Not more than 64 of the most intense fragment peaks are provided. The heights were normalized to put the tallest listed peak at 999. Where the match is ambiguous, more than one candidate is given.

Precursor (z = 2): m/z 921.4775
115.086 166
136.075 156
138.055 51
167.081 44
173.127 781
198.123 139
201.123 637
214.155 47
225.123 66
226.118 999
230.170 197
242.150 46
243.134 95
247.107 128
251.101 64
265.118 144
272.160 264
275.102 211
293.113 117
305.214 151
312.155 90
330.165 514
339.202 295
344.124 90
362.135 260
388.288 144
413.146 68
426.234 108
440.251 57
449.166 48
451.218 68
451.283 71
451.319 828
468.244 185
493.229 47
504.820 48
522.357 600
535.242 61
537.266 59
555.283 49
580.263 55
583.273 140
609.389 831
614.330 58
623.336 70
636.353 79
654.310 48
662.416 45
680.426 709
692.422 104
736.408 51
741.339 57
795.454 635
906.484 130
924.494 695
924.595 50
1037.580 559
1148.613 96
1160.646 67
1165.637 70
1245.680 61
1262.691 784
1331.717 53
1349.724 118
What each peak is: 226.118 int(PQ), 609.389 y3, 451.319 y1, 1262.691 y9, 173.127 a2, 680.426 y4, 924.494 y6, 201.123 b2, 795.454 y5, 522.357 y2, 1037.580 y7, 330.165 b3, 339.202 int(PQL), 275.102 int(EY-H2O), 468.244 int(PQLE), 136.075 Y immonium, 305.214 whole tag, 265.118 int(EY-CO), 583.273 int(PQLED), 198.123 int(PQ-CO), 906.484 y6-H2O, 1349.724 y10, 293.113 int(EY), 426.234 int(SPQL), 1148.613 y8-NH3, 243.134 int(IE), 312.155 b3-H2O, 623.336 y9-NH3(2+), 1165.637 y8, 225.123 int(IE-H2O), 251.101 int(YS), 580.263 b5, 1331.717 y10-H2O, 654.310 int(PQLEDA), 493.229 b4, 214.155 int(QL-CO), 242.150 int(QL), 662.416 y4-H2O
Proposed sequence: SIEYSPQLEDASAK(tmtpro), 99%
Modifications: a TMTpro tag on K14
Elemental formula: C74[13C]7H129N17[15N]2O29
Explained intensity: 83%
Cleavages seen: 12 of 13
Source protein: Basement membrane-specific heparan sulfate proteoglycan core protein (Hspg2, Q05793)
Taxon: Mus musculus
Stretches of unproven order: S1-I2

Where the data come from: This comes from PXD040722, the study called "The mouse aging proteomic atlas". Organism: Mus musculus. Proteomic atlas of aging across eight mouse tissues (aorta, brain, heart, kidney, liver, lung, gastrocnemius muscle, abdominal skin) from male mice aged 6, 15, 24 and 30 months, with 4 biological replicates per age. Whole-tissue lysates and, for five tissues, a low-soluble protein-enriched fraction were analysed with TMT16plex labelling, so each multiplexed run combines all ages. The sample: strain: C57BL/6J; genotype: wild type; mixed in run: ages 6, 15, 24 and 30 months. The enzyme used for digestion was trypsin. The data come from Orbitrap Fusion Lumos.